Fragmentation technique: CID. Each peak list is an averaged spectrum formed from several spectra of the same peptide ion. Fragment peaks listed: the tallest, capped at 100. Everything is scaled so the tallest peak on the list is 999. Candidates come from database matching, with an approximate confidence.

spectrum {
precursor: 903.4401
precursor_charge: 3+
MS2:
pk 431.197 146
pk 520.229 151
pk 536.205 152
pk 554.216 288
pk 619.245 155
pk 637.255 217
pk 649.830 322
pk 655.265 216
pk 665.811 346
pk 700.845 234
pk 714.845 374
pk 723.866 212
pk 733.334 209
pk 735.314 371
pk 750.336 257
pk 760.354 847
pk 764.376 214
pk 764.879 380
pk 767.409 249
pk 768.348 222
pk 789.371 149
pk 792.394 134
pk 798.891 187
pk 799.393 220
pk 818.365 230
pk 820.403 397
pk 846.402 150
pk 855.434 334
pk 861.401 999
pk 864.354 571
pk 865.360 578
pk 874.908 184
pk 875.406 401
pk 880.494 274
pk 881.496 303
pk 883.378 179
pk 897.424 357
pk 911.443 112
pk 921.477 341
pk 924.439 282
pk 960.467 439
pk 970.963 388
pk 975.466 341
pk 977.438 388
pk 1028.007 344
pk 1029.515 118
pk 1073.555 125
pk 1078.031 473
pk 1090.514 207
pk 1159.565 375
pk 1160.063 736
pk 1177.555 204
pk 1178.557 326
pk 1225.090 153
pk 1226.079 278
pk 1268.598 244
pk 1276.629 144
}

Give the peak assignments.
y6 (760.35) | y7 +T (861.40) | y8 +V (960.47) | y9 +L (1073.56) | y11^2 +PQ (649.83) | y14^2 +GHF (820.40) | y17^2 +DSV (970.96) | y19^2 +TI (1078.03) | y20^2 +Y (1159.57) | y21^2 +M (1225.09) | y22^2 +S (1268.60) | b5 (554.22) | b6 +T (655.27) | b7 +I (768.35) | b8 +D (883.38) | b15^2 (818.37) | b16^2 +L (874.91) | b17^2 +V (924.44) | y12-17^2 (714.85) | b5-18 (536.21) | b6-18 (637.26) | b7-18 (750.34) | b8-18 (865.36) | p-18^3 (897.42) | y20^2+i (1160.06)

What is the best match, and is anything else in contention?
TASMYTIDSVGHFPQLVTPDEMLR
Est. probability: 0.99